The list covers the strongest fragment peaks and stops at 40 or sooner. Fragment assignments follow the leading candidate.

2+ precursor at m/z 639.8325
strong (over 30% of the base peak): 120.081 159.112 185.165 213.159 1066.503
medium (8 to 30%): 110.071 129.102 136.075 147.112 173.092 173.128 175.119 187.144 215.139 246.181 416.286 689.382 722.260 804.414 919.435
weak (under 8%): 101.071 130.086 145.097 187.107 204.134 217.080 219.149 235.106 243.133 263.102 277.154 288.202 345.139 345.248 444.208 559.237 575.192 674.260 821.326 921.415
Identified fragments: y1 147.112; y2 246.181; y3 345.248; y4 416.286; y7 689.382; y8 804.414; y9 919.435; y10 1066.503; b2 213.159; y1-18 129.102; y1-17 130.086; a2 185.165; int. FD-28 235.106; int. FD 263.102; int. SGEA 345.139; imm(F) 120.081
Possible peptides:
  IVFDDSGEAVVK, probability 0.99
Chemical formula: C57H91N13O20; Monoisotopic mass: 1277.6503 Da; Matched intensity: 63%; Cleavages seen: 8 of 11; From protein: Nucleolar complex protein 1 (Noc1, Q9VTE6); Protein positions: 20-31; Residues the ladder does not order: I1-V2, S6-E8

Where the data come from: The specimen is from Drosophila melanogaster. The sample was digested using trypsin. The mass spectrometer used was Q Exactive, with HCD as the fragmentation method.